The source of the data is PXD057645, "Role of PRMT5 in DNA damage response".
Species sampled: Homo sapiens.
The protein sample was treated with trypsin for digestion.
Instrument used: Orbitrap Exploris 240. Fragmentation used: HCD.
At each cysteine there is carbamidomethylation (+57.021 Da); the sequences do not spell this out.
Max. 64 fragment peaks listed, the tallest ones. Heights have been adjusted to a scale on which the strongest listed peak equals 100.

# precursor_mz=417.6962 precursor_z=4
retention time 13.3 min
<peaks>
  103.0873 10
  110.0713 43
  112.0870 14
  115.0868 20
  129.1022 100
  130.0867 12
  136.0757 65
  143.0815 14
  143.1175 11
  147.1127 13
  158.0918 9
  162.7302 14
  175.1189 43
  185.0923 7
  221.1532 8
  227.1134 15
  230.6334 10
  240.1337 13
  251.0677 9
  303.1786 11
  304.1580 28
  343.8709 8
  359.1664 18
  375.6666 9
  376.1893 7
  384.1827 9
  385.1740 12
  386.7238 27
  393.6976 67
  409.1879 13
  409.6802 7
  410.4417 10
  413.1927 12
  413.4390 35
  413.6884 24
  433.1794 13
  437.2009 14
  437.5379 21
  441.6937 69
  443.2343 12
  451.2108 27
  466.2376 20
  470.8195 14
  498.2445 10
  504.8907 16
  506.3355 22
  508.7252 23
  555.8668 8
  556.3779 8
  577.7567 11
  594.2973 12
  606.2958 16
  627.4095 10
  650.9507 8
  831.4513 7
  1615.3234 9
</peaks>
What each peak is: [(175.1189, "y1 +R"), (304.1580, "y2 +E"), (230.6334, "y3(2+) +R"), (393.6976, "y5(2+) +YY"), (451.2108, "y6(2+) +D"), (508.7252, "y7(2+) +D"), (385.1740, "y8(3+) +H"), (437.2009, "y9(3+) +R"), (359.1664, "b3 +SRD"), (384.1827, "b6(2+) +RHD"), (441.6937, "b7(2+) +D"), (158.0918, "y1-NH3"), (443.2343, "y3-NH3"), (606.2958, "y4-NH3"), (227.1134, "b2-NH3"), (498.2445, "b4-NH3"), (375.6666, "b6-NH3(2+)"), (433.1794, "b7-NH3(2+)"), (413.1927, "precursor-H2O(4+)"), (413.4390, "precursor-NH3(4+)"), (110.0713, "H immonium"), (112.0870, "R-NH3 immonium"), (136.0757, "Y immonium"), (413.6884, "precursor-NH3(4+)+i"), (437.5379, "y9(3+)+i")]
Matches:
- SRDRHDDYYRER (99%)
Modified residues: none | Molecular formula: C68H102N26O24 | Matched intensity: 58% | Bonds covered: 8 of 11 | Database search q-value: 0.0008 | Source protein: Cleavage and polyadenylation specificity factor subunit 6 (CPSF6, Q16630) | Position in protein: 513-524 | Protein's organism: Homo sapiens | Precursor neutral mass: 1666.756 Da